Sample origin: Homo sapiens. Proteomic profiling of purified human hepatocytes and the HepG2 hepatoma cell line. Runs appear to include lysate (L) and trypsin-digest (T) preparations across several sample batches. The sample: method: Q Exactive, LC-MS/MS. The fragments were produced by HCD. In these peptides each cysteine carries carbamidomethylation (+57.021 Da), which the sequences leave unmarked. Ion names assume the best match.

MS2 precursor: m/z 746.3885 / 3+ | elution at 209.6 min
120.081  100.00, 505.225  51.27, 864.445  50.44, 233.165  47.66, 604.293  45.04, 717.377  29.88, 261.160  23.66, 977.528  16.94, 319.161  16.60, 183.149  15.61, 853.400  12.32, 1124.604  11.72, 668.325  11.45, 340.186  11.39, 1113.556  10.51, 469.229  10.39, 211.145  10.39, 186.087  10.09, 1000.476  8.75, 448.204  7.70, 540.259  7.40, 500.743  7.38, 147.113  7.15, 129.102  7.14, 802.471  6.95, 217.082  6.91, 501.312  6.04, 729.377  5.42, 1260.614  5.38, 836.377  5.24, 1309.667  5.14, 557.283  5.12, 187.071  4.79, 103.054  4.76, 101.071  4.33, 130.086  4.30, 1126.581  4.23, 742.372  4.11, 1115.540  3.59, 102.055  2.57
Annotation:
| m/z | ion |
|---|---|
| 120.081 | immonium F |
| 505.225 | y(5) |
| 864.445 | y(8) |
| 233.165 | a(2) |
| 604.293 | y(6) |
| 717.377 | y(7) |
| 261.160 | b(2) |
| 977.528 | y(9) |
| 319.161 | y(3) |
| 183.149 | PI-CO internal |
| 1124.604 | y(10) |
| 668.325 | PIEEAQ internal |
| 340.186 | PIE internal |
| 1113.556 | b(10) |
| 469.229 | PIEE internal |
| 211.145 | PI internal |
| 186.087 | QG internal |
| 448.204 | y(4) |
| 147.113 | y(1) |
| 129.102 | y(1)-H2O |
| 729.377 | b(6) |
| 1260.614 | b(11) |
| 1309.667 | y(12) |
| 187.071 | GE internal |
| 101.071 | immonium Q |
| 130.086 | y(1)-NH3 |
| 102.055 | immonium E |
Plausible peptides: {"LFPIEEAQGQFLFIVGEGDK": 0.99}
Modifications: none; Elemental formula: C105H157N23O31; Precursor error: +0.9 ppm; Bonds covered: 12 of 19; Protein's organism: Homo sapiens; Neutral mass: 2236.144 Da